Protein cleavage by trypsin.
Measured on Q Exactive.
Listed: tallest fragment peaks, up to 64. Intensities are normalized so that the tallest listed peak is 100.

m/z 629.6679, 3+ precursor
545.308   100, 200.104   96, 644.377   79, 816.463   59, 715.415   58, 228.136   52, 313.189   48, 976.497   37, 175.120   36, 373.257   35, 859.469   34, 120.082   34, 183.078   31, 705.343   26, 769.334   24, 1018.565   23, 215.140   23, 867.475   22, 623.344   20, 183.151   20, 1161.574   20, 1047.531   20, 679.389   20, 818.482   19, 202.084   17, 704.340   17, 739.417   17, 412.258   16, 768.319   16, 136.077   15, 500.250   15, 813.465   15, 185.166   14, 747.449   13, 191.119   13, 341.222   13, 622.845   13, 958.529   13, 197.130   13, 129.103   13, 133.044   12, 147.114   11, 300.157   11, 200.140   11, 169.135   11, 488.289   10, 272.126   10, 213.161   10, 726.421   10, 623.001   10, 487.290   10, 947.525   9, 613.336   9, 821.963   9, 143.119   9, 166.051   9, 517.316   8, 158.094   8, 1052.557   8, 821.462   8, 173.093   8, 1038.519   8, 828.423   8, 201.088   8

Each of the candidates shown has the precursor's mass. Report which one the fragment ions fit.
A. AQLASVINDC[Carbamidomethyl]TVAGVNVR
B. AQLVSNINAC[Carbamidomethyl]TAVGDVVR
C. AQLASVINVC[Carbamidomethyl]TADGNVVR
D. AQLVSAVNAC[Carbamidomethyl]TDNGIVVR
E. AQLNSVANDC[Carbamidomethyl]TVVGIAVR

B, namely AQLVSNINAC[Carbamidomethyl]TAVGDVVR.

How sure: 99%
Annotation: 545.31: y5+; 200.10: b2+; 644.38: y6+; 816.46: y8+; 715.42: y7+; 228.14: int NI; 313.19: b3+; 976.50: y9+; 175.12: y1+; 373.26: y3+; 183.08: b2-NH3+; 1161.57: y11+; 1047.53: y10+; 202.08: int SN; 412.26: b4+; 185.17: int LV-CO; 341.22: int QLV; 133.04: Imm-C(cam); 200.14: int NI-CO; 488.29: y4+; 272.13: int VGD; 213.16: int LV; 726.42: b7+; 613.34: b6+; 158.09: y1-NH3+; 173.09: int TA